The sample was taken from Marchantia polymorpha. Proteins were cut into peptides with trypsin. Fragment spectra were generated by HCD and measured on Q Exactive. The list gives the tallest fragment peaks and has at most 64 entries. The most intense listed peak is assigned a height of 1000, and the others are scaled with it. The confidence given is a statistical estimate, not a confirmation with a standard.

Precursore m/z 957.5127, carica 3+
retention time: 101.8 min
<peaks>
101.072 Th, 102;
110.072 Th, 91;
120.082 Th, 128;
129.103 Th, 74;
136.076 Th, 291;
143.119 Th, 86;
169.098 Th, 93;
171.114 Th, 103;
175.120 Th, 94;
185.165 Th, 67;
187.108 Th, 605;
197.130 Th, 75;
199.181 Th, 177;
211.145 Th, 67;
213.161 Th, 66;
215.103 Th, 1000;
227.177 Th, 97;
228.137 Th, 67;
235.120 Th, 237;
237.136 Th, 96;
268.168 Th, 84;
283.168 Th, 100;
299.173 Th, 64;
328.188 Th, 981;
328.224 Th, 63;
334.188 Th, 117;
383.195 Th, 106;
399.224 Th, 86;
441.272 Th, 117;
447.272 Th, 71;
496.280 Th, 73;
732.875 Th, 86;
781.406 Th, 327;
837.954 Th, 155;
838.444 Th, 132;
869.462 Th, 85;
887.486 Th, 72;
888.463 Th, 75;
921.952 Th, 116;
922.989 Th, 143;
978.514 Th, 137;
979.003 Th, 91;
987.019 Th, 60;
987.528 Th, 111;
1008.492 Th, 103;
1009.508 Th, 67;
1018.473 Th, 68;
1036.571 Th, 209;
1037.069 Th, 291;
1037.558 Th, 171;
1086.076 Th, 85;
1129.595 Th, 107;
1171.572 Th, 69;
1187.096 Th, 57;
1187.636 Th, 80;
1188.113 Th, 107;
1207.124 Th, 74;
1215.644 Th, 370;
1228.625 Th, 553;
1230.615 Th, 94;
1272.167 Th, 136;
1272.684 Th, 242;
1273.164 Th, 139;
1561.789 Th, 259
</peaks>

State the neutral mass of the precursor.
The value is 2869.516 Da, the product of (m/z − 1.00728) and 3.

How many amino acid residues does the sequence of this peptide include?
26 residues long.

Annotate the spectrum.
y1 at 175.120 | y8 at 1018.473 | y10 at 1228.625 | y12^2 at 732.875 | y13 at 1561.789 | y13^2 at 781.406 | y14^2 at 837.954 | y15^2 at 887.486 | y16^2 at 922.989 | y17^2 at 987.019 | y18^2 at 1036.571 | y19^2 at 1086.076 | y20^2 at 1129.595 | y22^2 at 1215.644 | y23^2 at 1272.167 | b2 at 215.103 | b3 at 328.188 | b4 at 441.272 | y17-17^2 at 978.514 | y22-17^2 at 1207.124 | b10-17 at 1009.508 | a2 at 187.108 | LG-28 internal at 143.119 | LG internal at 171.114 | VL-28 internal at 185.165 | VP internal at 197.130 | LL-28 internal at 199.181 | LP internal at 211.145 | VL internal at 213.161 | LL internal at 227.177 | VQ internal at 228.137 | PH internal at 235.120 | HV internal at 237.136 | VQA internal at 299.173 | PHV internal at 334.188 | LLGD internal at 399.224 | VLPH internal at 447.272 | Q immonium at 101.072 | H immonium at 110.072 | y17^2 isotope at 987.528 | y18^2 isotope at 1037.069

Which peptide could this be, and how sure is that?
* DVLLGDSVVQAVLPHVPITQEEINER (99%)